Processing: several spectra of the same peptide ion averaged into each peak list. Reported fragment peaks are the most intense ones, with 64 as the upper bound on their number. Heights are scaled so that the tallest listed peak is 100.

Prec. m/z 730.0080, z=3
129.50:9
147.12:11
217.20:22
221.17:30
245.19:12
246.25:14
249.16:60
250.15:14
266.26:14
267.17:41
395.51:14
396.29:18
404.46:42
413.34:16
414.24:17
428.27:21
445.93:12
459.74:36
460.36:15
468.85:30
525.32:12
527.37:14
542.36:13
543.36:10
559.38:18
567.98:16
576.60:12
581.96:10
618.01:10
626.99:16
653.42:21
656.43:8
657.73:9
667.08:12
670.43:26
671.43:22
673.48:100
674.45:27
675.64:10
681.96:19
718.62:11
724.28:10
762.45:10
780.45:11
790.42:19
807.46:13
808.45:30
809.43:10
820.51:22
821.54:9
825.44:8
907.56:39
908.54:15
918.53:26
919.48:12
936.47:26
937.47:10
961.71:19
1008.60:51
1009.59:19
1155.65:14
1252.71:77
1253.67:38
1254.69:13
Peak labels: 147.12: y1 | 246.25: y2 | 245.19: y4^2+ | 673.48: y6 | 820.51: y7 | 907.56: y8 | 1008.60: y9 | 1155.65: y10 | 1252.71: y11 | 626.99: y11^2+ | 961.71: y16^2+ | 267.17: b2 | 414.24: b3 | 808.45: b6 | 936.47: b7 | 468.85: b7^2+ | 428.27: b10^3+ | 559.38: y5-NH3 | 656.43: y6-NH3 | 618.01: y11-H2O^2+ | 249.16: b2-H2O | 396.29: b3-H2O | 525.32: b4-H2O | 653.42: b5-H2O | 790.42: b6-H2O | 918.53: b7-H2O | 581.96: b9-H2O^2+ | 780.45: a6 | 724.28: p-H2O^3+ | 674.45: y6 M+1 | 809.43: b6 M+1 | 821.54: y7 M+1 | 908.54: y8 M+1 | 937.47: b7 M+1 | 1009.59: y9 M+1 | 1253.67: y11 M+1
Sequences that fit:
  EHFEQHQPFTSFPSNEVK (0.99)
Elemental formula: C99H138N26O31
Theoretical neutral mass: 2187.0021 Da
Backbone bonds with an ion: 12 of 17

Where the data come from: Species: Zea mays. Ions fragmented via HCD. Fragments were measured at unit resolution, so match them within 0.5 m/z.